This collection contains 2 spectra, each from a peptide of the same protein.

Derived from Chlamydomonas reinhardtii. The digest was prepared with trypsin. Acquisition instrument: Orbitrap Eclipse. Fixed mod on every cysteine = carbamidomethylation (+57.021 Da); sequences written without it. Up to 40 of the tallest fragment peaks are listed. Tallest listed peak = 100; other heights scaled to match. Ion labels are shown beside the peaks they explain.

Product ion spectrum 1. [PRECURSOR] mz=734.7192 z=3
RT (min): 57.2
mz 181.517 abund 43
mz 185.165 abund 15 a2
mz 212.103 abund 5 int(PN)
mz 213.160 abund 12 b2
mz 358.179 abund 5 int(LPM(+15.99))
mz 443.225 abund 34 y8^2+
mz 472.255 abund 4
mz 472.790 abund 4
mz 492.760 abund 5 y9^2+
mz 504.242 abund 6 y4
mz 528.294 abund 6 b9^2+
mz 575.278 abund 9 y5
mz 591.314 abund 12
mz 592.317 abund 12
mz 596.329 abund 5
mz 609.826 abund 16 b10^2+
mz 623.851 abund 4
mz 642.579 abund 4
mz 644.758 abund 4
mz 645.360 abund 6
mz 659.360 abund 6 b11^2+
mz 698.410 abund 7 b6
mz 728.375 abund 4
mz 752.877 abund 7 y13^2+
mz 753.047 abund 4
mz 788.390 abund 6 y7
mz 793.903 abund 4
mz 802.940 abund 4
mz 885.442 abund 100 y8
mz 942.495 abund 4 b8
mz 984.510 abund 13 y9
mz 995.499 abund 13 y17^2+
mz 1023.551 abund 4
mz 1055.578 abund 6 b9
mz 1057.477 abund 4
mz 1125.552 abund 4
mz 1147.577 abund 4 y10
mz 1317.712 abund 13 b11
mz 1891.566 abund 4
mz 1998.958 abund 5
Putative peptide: VLDEKLPM(+15.99)LYVPNVAAEER [confident]

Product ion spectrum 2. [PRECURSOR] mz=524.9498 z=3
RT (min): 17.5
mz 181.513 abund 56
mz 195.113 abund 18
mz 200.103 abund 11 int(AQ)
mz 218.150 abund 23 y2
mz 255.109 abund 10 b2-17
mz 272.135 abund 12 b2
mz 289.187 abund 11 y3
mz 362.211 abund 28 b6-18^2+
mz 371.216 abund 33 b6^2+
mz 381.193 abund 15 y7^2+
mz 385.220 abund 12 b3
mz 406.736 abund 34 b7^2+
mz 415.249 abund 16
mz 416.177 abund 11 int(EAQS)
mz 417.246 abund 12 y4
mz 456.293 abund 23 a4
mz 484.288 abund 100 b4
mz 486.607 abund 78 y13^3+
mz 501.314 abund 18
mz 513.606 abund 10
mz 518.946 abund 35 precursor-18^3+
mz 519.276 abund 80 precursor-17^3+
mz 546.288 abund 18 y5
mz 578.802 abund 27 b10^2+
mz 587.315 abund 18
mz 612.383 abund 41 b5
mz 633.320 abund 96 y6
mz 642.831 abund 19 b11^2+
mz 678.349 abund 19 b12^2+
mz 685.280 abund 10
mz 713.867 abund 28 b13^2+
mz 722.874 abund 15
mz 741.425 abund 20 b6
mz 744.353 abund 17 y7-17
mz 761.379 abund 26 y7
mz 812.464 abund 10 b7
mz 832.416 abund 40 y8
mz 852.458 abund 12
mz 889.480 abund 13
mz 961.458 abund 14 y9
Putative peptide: DRLVKEAQSEQAAK [confident]

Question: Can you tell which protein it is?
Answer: Flagellar radial spoke protein 2 (RSP2, Q6UBQ3).

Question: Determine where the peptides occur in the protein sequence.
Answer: DRLVKEAQSEQAAK (70-83), VLDEKLPMLYVPNVAAEER (242-260).

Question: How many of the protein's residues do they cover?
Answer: Of 738 residues, they cover 33 (4%).